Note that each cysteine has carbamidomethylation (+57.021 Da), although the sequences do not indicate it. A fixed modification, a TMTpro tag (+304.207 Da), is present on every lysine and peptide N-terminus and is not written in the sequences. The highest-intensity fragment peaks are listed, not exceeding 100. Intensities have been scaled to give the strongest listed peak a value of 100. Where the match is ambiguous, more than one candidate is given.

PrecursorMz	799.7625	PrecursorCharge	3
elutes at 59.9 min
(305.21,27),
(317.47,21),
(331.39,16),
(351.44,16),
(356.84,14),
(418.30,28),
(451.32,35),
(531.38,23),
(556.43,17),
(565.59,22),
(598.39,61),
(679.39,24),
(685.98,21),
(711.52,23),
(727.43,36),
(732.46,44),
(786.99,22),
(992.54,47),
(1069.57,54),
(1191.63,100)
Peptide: LLSNMEAQHNDLEFK
Conf.: secure
Elemental formula: C93[13C]14H171N23[15N]4O32S
Precursor error: +0.1 ppm
Intensity explained: 70%
Backbone bonds with an ion: 9 of 14
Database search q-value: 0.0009
Neutral mass: 2396.266 Da
Order taken from the database: S3-N4, M5-E6, A7-Q8, N10-L12
Ion assignments: 305.21 (intact tag), 418.30 (b1), 451.32 (y1), 531.38 (b2), 598.39 (y2), 727.43 (y3), 732.46 (b4), 992.54 (b6), 1069.57 (y6), 1191.63 (b8)

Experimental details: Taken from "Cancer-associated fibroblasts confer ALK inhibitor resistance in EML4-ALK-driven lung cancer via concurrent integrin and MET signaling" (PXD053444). Taxon: Homo sapiens. The sample: run type: fraction series; extract: whole proteome (no phospho-enrichment); tmt channels: vehicle (DMSO) or ALK inhibitor (AL1), monoculture or coculture with fibroblasts, 4 replicates each; fraction: 16. Peptides were produced with trypsin as the protease. MS instrument: Q Exactive.